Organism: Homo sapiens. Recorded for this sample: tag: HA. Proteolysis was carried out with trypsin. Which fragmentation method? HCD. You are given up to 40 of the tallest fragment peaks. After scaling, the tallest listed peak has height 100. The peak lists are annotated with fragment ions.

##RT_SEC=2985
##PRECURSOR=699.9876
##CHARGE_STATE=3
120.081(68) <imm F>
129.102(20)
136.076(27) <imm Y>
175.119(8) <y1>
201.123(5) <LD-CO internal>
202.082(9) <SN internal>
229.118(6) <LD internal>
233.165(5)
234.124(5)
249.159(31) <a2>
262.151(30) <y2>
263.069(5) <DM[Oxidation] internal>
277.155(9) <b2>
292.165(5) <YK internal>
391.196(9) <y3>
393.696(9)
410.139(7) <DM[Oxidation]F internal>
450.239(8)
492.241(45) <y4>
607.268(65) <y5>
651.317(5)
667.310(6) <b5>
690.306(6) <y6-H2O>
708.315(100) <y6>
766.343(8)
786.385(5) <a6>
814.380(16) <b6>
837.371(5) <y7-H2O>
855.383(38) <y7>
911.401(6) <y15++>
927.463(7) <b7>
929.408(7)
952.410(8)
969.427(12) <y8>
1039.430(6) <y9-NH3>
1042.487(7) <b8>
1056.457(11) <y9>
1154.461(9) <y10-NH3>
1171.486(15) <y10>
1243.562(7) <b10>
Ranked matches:
  IYKDM[Oxidation]FLDSNFTDTESR - secure
Modified residues: oxidation on M5; Formula: C91H136N22O33S; Protein: Mitogen-activated protein kinase kinase kinase 5 (MAP3K5, Q99683); Protein positions: 396-412; Neutral mass: 2096.941 Da; Order not fixed by the main ion series: I1-Y2, K3-M5